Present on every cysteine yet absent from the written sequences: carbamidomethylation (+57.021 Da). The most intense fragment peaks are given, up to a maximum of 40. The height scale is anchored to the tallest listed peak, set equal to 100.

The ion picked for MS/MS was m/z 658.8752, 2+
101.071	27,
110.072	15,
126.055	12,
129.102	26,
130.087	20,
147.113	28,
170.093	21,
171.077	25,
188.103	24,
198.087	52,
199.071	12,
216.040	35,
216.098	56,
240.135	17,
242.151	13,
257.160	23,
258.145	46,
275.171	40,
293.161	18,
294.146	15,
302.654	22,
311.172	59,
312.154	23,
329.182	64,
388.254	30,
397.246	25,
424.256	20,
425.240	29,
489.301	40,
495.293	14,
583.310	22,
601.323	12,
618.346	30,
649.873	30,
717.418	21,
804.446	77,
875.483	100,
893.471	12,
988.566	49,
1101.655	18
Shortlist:
- QSLLASVETLQK [99%]
Modified residues: none
Chemical formula: C57H101N15O20
Precursor error: +0.8 ppm
Cleavages seen: 10 of 11
Measured neutral mass: 1315.736 Da
Stretches of unproven order: Q1-S2
Labelled peaks: 101.07 [a1], 129.10 [y1-H2O], 130.09 [y1-NH3], 147.11 [y1], 188.10 [a2], 198.09 [b2-H2O], 199.07 [b2-NH3], 216.10 [b2], 242.15 [int. LQ], 257.16 [y2-H2O], 258.15 [y2-NH3], 275.17 [y2], 311.17 [b3-H2O], 312.15 [b3-NH3], 329.18 [b3], 388.25 [y3], 424.26 [b4-H2O], 425.24 [b4-NH3], 489.30 [y4], 495.29 [b5-H2O], 583.31 [b6-NH3], 601.32 [y5-NH3], 618.35 [y5], 649.87 [parent-H2O 2+], 717.42 [y6], 804.45 [y7], 875.48 [y8], 988.57 [y9], 1101.66 [y10]

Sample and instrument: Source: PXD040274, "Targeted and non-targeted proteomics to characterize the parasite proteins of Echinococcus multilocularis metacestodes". This sample is of Echinococcus multilocularis origin. Recorded for this sample: material: metacestode vesicle tissue; method: nanoLC C18, Q Exactive, data-dependent label-free. Protease for the digest: trypsin. Fragmentation used: HCD.